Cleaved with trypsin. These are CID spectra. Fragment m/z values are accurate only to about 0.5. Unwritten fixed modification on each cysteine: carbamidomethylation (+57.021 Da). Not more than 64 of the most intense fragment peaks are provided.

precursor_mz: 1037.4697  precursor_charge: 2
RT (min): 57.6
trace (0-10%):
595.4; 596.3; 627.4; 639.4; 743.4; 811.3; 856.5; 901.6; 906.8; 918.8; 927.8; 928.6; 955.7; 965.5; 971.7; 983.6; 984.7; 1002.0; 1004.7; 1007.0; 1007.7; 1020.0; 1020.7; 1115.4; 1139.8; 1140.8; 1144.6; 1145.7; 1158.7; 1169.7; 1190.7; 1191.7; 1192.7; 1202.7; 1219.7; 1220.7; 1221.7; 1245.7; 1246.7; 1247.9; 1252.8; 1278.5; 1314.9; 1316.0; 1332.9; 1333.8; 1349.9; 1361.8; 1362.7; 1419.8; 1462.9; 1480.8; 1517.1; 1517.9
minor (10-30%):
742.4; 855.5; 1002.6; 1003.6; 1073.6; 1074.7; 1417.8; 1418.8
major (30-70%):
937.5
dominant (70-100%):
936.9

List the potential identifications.
TTPEEVGDTAAFLFSDMSR
Estimated confidence: firm

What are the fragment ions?
595.4: y5
596.3: y5 M+1
639.4: b6-H2O
742.4: y6
743.4: y6 M+1
855.5: y7
856.5: y7 M+1
927.8: y17-H2O^2
936.9: y17^2
983.6: b10-H2O
984.7: b10-H2O M+1
1002.6: y8
1003.6: y8 M+1
1073.6: y9
1144.6: y10
1219.7: b12
1245.7: y11
1417.8: y13

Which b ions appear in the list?
b12.

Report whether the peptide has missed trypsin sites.
No site was missed.

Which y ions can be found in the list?
y5, y6, y7, y8, y9, y10, y11, y13 and y17.

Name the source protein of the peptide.
Enoyl-[acyl-carrier-protein] reductase [NADH] FabI (fabI, P54616), residues 222 to 240.